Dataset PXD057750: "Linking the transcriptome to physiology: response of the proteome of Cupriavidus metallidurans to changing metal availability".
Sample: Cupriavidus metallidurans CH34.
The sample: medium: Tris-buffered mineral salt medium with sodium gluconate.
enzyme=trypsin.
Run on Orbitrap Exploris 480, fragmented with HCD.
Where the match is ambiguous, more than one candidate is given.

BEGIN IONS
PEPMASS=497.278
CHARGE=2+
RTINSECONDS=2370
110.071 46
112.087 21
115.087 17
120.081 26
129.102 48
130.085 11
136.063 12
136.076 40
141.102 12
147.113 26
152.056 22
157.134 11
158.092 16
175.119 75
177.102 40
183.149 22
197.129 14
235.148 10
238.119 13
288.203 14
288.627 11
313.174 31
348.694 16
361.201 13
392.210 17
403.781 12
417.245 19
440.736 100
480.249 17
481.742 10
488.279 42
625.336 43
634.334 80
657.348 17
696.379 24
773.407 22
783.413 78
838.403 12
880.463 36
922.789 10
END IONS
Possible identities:
1. LPSAHAIER 99%
Chemical formula: C43H72N14O13
Cleavages seen: 7 of 8
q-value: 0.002
Neutral mass: 992.541 Da
Peptide ends: one end was not made by the enzyme
Identified fragments:
y_8^2	440.736
y_7	783.413
y_1	175.119
H immonium	110.071
y_5	625.336
y_4	488.279
y_8	880.463
y_5^2	313.174
y_6	696.379
a_2	183.149
R-NH3 immonium	112.087
y_3	417.245
y_7^2	392.210
y_6^2	348.694
y_1-NH3	158.092